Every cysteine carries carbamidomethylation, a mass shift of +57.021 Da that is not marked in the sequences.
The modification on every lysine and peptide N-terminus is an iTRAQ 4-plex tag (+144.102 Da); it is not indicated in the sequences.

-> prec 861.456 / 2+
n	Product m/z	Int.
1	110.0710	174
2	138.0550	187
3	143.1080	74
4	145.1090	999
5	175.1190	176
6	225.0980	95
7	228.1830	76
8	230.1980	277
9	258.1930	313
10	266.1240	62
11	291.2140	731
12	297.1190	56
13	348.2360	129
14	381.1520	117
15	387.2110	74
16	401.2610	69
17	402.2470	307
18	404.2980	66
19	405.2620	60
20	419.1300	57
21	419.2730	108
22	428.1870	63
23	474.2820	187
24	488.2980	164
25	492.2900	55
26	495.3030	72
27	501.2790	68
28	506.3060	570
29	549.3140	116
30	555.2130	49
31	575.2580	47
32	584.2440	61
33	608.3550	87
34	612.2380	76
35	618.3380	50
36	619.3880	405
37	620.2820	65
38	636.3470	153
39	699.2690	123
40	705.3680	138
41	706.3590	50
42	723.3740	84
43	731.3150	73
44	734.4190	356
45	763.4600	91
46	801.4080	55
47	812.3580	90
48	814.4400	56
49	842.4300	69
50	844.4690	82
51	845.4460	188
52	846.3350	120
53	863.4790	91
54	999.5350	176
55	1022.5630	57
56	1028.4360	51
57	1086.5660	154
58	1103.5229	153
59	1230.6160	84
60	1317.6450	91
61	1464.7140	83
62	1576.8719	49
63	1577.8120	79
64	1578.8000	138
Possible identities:
1. IFSGSSHQDLSQK	tentative
2. LFSGSSHQDLSQK	tentative
Mass alone cannot separate the I and L versions.
Measured neutral mass: 1720.897 Da
Ions assigned, taking the likeliest candidate: {"291.2140": "y1", "419.2730": "y2", "506.3060": "y3", "619.3880": "y4", "734.4190": "y5", "999.5350": "y7", "1086.5660": "y8", "1230.6160": "y10", "1317.6450": "y11", "1464.7140": "y12", "258.1930": "b1", "405.2620": "b2", "492.2900": "b3", "549.3140": "b4", "636.3470": "b5", "723.3740": "b6", "1103.5229": "b9", "401.2610": "y2-H2O", "402.2470": "y2-NH3", "488.2980": "y3-H2O", "844.4690": "y6-H2O", "845.4460": "y6-NH3", "474.2820": "b3-H2O", "618.3380": "b5-H2O", "705.3680": "b6-H2O", "842.4300": "b7-H2O", "230.1980": "a1", "608.3550": "a5", "225.0980": "SH internal", "266.1240": "HQ internal", "381.1520": "HQD internal", "110.0710": "immonium H", "145.1090": "whole tag"}

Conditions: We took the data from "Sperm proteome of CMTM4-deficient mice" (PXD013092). The sample is from Mus musculus. Experimental condition: material: sperm; itraq mix: Cmtm4 knockout and wild type. Digestion protease: trypsin. Analysis was carried out on Q Exactive.